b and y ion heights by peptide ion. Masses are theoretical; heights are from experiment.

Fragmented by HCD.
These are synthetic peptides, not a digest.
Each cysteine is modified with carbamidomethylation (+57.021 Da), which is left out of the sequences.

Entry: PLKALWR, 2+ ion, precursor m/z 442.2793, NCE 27
175.119: 130 y_1+;
211.144: 290 b_2+;
337.211: 210 y_5++;
339.239: 120 b_3+;
361.198: 50 y_2+;
393.753: 130 y_6++;
410.276: 40 b_4+;
474.282: 150 y_3+;
545.319: 559 y_4+;
673.414: 999 y_5+;
786.498: 410 y_6+

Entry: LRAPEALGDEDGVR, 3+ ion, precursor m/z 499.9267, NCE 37
175.119: 190 y_1+;
219.645: 10 b_4++;
270.192: 60 b_2+;
274.187: 20 y_2+;
284.166: 50 b_5++;
319.685: 60 b_6++;
331.209: 659 y_3+;
341.230: 110 b_3+;
376.227: 20 b_7++;
446.236: 270 y_4+;
567.325: 729 b_5+;
575.278: 380 y_5+;
638.362: 999 b_6+;
690.305: 190 y_6+;
747.327: 839 y_7+;
751.446: 70 b_7+;
808.468: 30 b_8+;
860.411: 70 y_8+;
923.495: 30 b_9+;
931.448: 20 y_9+

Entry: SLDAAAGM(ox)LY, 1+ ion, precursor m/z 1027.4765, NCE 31
201.123: 356 b_2+;
295.165: 735 y_2+;
316.150: 505 b_3+;
387.187: 425 b_4+;
458.225: 999 b_5+;
529.262: 494 b_6+;
586.283: 804 b_7+;
733.319: 459 b_8+

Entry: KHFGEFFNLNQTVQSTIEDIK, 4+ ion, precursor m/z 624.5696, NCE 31
147.113: 180 y_1+;
260.197: 529 y_2+;
266.161: 130 b_2+;
300.150: 40 b_5++;
309.179: 10 y_5++;
373.685: 120 b_6++;
374.191: 50 b_9+++;
375.224: 210 y_3+;
403.219: 10 y_7++;
412.205: 90 b_10+++;
447.219: 160 b_7++;
454.891: 70 b_11+++;
470.251: 30 b_4+;
488.574: 50 b_12+++;
560.782: 370 b_9++;
593.293: 20 b_15+++;
599.294: 170 b_5+;
617.350: 400 y_5+;
617.804: 490 b_10++;
681.833: 450 b_11++;
718.398: 370 y_6+;
732.357: 440 b_12++;
746.362: 270 b_6+;
781.891: 120 b_13++;
805.430: 999 y_7+;
845.920: 50 b_14++;
893.430: 110 b_7+;
933.489: 979 y_8+;
1007.473: 200 b_8+;
1032.557: 180 y_9+;
1120.557: 130 b_9+;
1133.605: 70 y_10+;
1234.600: 90 b_10+

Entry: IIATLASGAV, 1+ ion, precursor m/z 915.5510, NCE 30
189.123: 79 y_2+;
227.175: 494 b_2+;
298.213: 415 b_3+;
333.177: 90 y_4+;
399.260: 999 b_4+;
404.214: 112 y_5+;
512.344: 258 b_5+;
517.298: 101 y_6+;
583.381: 191 b_6+;
689.383: 90 y_8+;
727.435: 90 b_8+;
798.472: 90 b_9+

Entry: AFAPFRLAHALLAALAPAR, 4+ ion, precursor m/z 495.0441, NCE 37
172.108: 210 y_3++;
175.119: 300 y_1+;
207.627: 30 y_4++;
219.113: 170 b_2+;
246.156: 130 y_2+;
290.150: 40 b_3+;
343.209: 839 y_3+;
414.246: 440 y_4+;
506.280: 500 b_9++;
527.330: 170 y_5+;
541.798: 999 b_10++;
598.340: 689 b_11++;
654.882: 280 b_12++;
669.404: 90 y_7+;
690.401: 200 b_13++;
725.919: 40 b_14++;
782.488: 70 y_8+;
803.456: 30 b_7+;
874.493: 160 b_8+;
895.572: 20 y_9+;
1011.552: 50 b_9+;
1082.589: 40 b_10+;
1195.673: 20 b_11+

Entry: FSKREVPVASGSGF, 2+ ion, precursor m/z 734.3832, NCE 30
166.086: 609 y_1+;
223.108: 589 y_2+;
310.140: 270 y_3+;
367.161: 220 y_4+;
422.737: 110 b_7++;
454.193: 330 y_5+;
472.272: 110 b_8++;
507.790: 190 b_9++;
525.230: 350 y_6+;
551.306: 260 b_10++;
579.817: 380 b_11++;
623.333: 549 b_12++;
648.346: 130 b_5+;
651.844: 310 b_13++;
660.849: 110 y_13++;
721.352: 460 y_8+;
747.415: 999 b_6+;
943.536: 579 b_8+;
1014.573: 929 b_9+;
1101.605: 300 b_10+;
1158.627: 300 b_11+

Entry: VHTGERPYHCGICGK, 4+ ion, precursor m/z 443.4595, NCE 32
147.113: 430 y_1+;
204.134: 400 y_2+;
237.135: 999 b_2+;
338.182: 80 b_3+;
340.677: 50 b_6++;
347.654: 380 y_6++;
364.165: 969 y_3+;
416.184: 150 y_7++;
432.196: 60 b_11+++;
470.735: 180 b_8++;
477.249: 180 y_4+;
478.552: 100 y_12+++;
512.234: 799 y_13+++;
534.270: 719 y_5+;
539.265: 150 b_9++;
546.242: 230 y_9++;
557.921: 380 y_14+++;
624.292: 80 y_10++;
647.791: 170 b_11++;
688.814: 80 y_11++;
694.301: 709 y_6+;
704.333: 410 b_12++;
717.324: 390 y_12++;
767.848: 320 y_13++;
831.360: 100 y_7+;
940.464: 50 b_8+

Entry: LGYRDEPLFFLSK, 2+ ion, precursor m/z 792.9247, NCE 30
147.113: 300 y_1+;
234.145: 999 y_2+;
347.229: 440 y_3+;
416.203: 60 b_7++;
472.745: 140 b_8++;
494.297: 350 y_4+;
546.280: 410 b_9++;
605.304: 110 b_5+;
619.814: 250 b_10++;
641.366: 130 y_5+;
676.356: 50 b_11++;
707.872: 30 y_11++;
719.872: 40 b_12++;
734.347: 280 b_6+;
736.383: 40 y_12++;
831.400: 60 b_7+;
851.503: 160 y_7+;
944.484: 519 b_8+;
980.545: 70 y_8+;
1091.552: 869 b_9+;
1095.572: 40 y_9+;
1238.620: 789 b_10+;
1351.704: 539 b_11+;
1438.737: 200 b_12+

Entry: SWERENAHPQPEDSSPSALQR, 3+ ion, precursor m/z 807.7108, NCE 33
175.119: 40 y_1+;
274.119: 20 b_2+;
303.178: 20 y_2+;
336.195: 10 y_6++;
416.262: 10 y_3+;
487.299: 10 y_4+;
505.726: 240 b_8++;
554.252: 60 b_9++;
559.262: 20 b_4+;
574.331: 20 y_5+;
593.789: 210 y_11++;
618.281: 490 b_10++;
671.383: 160 y_6+;
688.305: 20 b_5+;
706.344: 200 y_13++;
731.329: 30 b_12++;
758.416: 60 y_7+;
774.874: 20 y_14++;
788.842: 70 b_13++;
802.348: 120 b_6+;
845.448: 240 y_8+;
873.385: 230 b_7+;
875.874: 30 b_15++;
960.474: 130 y_9+;
1003.435: 20 b_18++;
1010.444: 859 b_8+;
1089.517: 50 y_10+;
1186.570: 999 y_11+;
1235.555: 60 b_10+;
1314.628: 20 y_12+;
1411.681: 70 y_13+